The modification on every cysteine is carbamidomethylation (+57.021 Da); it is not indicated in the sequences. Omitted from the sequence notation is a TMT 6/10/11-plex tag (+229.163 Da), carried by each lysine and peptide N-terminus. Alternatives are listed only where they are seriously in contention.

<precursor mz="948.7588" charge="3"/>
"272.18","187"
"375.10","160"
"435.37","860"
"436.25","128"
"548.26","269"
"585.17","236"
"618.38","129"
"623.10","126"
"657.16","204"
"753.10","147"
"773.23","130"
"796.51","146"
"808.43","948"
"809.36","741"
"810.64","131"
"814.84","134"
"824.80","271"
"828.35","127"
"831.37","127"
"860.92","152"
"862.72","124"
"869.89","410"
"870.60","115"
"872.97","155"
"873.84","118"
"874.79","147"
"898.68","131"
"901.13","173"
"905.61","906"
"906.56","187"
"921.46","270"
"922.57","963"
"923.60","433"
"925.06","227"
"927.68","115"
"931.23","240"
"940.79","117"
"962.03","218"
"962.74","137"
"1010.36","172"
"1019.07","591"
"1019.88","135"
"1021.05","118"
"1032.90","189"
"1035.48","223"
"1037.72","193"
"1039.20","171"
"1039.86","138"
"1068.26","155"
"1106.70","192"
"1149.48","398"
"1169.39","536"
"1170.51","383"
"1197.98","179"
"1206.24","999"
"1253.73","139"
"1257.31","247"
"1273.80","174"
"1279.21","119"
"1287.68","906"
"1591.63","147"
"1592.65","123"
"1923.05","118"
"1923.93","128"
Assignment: ICDMCEMSGMFM[Oxidation]ALNPYLYPR
Assignment confidence: very high
Also possible: none close
Mods: oxidation on M12
Formula: C120[13C]4H191N28[15N]O35S6
Monoisotopic mass: 2843.2486 Da
Error: +2.1 ppm
Explained intensity: 46%
Bonds covered: 10 of 20
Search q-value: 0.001
Residues whose order the peaks leave open: I1-D3, M4-M7, S8-F11, P16-Y17, P20-R21
Identified fragments:
"272.18","187" <y2>
"375.10","160" <unassigned>
"435.37","860" <y3>
"436.25","128" <y3+i>
"548.26","269" <y4>
"585.17","236" <unassigned>
"618.38","129" <b3>
"623.10","126" <unassigned>
"657.16","204" <unassigned>
"753.10","147" <unassigned>
"773.23","130" <unassigned>
"796.51","146" <b11(2+)>
"808.43","948" <y6>
"809.36","741" <unassigned>
"810.64","131" <unassigned>
"814.84","134" <unassigned>
"824.80","271" <unassigned>
"828.35","127" <unassigned>
"831.37","127" <unassigned>
"860.92","152" <b12-H2O(2+)>
"862.72","124" <unassigned>
"869.89","410" <b12(2+)>
"870.60","115" <unassigned>
"872.97","155" <unassigned>
"873.84","118" <unassigned>
"874.79","147" <unassigned>
"898.68","131" <unassigned>
"901.13","173" <unassigned>
"905.61","906" <b13(2+)>
"906.56","187" <unassigned>
"921.46","270" <unassigned>
"922.57","963" <y7>
"923.60","433" <y7+i>
"925.06","227" <unassigned>
"927.68","115" <unassigned>
"931.23","240" <unassigned>
"940.79","117" <unassigned>
"962.03","218" <b14(2+)>
"962.74","137" <unassigned>
"1010.36","172" <unassigned>
"1019.07","591" <b15(2+)>
"1019.88","135" <unassigned>
"1021.05","118" <unassigned>
"1032.90","189" <unassigned>
"1035.48","223" <y8>
"1037.72","193" <unassigned>
"1039.20","171" <unassigned>
"1039.86","138" <unassigned>
"1068.26","155" <unassigned>
"1106.70","192" <y9>
"1149.48","398" <unassigned>
"1169.39","536" <b7>
"1170.51","383" <b7+i>
"1197.98","179" <unassigned>
"1206.24","999" <unassigned>
"1253.73","139" <y10>
"1257.31","247" <unassigned>
"1273.80","174" <unassigned>
"1279.21","119" <unassigned>
"1287.68","906" <unassigned>
"1591.63","147" <b11>
"1592.65","123" <b11+i>
"1923.05","118" <unassigned>
"1923.93","128" <unassigned>

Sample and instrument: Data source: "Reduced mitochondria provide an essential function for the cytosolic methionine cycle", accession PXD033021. Material from Paratrimastix pyriformis was analysed. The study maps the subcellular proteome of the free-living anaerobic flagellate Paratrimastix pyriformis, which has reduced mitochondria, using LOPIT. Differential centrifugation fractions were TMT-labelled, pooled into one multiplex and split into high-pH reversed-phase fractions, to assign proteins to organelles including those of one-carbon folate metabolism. Experimental condition: material: cells; tmt channels: differential centrifugation subcellular fractions (LOPIT). The peptides come from proteins digested with trypsin. Fragmentation: CID; instrument: Orbitrap Fusion. MS2 resolution: low (0.5 m/z tolerance).